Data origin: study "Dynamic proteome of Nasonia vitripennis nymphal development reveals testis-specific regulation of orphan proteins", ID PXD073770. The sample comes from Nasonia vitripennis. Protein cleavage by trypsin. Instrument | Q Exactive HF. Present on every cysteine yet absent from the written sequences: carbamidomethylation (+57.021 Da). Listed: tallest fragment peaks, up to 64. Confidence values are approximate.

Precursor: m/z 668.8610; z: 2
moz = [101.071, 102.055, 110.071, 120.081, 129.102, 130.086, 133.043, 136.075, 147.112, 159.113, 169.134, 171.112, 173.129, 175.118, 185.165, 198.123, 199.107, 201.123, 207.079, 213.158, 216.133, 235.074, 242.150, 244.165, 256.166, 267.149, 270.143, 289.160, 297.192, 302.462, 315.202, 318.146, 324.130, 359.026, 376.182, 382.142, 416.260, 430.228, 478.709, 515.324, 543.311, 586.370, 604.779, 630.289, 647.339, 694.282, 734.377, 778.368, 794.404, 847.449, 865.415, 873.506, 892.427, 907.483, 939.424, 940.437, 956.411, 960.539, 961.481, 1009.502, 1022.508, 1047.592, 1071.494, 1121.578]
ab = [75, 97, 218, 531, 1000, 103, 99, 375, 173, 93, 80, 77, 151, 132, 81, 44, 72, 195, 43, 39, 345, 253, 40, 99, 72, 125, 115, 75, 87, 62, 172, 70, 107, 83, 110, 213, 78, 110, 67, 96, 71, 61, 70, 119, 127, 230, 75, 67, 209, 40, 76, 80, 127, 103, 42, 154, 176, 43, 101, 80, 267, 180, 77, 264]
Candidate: SKVDIFSAINDK, probability 0.99
Modified residues: none; Calculated mass: 1335.7034 Da; Organism: Nasonia vitripennis; Measured neutral mass: 1335.707 Da; Order not fixed by the main ion series: S1-K2, S7-I9, N10-D11
What each peak is: 120.081 is imm F, 129.102 is y1-H2O, 130.086 is y1-NH3, 147.112 is y1, 198.123 is b2-H2O, 199.107 is b2-NH3, 216.133 is b2, 297.192 is b3-H2O, 315.202 is b3, 376.182 is y3, 430.228 is b4, 543.311 is b5, 647.339 is y6, 794.404 is y7, 907.483 is y8, 1022.508 is y9, 1121.578 is y10